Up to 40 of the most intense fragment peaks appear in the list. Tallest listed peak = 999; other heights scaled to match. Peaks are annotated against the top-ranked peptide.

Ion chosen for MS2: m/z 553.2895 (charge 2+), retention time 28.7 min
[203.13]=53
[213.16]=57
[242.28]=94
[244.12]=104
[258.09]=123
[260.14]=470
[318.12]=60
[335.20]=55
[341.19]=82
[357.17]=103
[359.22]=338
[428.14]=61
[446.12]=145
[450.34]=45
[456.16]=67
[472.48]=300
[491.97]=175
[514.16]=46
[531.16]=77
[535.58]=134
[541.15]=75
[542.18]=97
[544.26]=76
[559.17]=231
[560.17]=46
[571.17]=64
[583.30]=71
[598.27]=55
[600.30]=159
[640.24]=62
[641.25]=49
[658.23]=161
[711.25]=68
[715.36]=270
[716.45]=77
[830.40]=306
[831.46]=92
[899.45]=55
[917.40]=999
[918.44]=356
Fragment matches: y8 917.40, y2 260.14, y8 isotope 918.44, y3 359.22, y7 830.40, y4 472.48, y6 715.36, y5 600.30, b3-H2O 258.09, y7 isotope 831.46, y3-H2O 341.19, y6 isotope 716.45, parent-H2O^2 544.26, y5-NH3 583.30, y8-H2O 899.45
Candidates:
1. STSDDQLVLK - 99%
Modifications: none
Mass error: -1.6 ppm
Backbone bonds with an ion: 7 of 9
Source protein: Uncharacterized lipoprotein YcdA (ycdA, O34538)
Stretches of unproven order: S1-T2, L9-K10

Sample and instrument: The biological source of the sample is Bacillus subtilis subsp. subtilis NCIB 3610 = ATCC 6051 = DSM 10. Sample conditions: strain: NCIB 3610; material: pellicle biofilm cells; time: 28 h. The protease here was trypsin. Which fragmentation method? HCD. Fragment masses are of low resolution, good to about 0.5 m/z.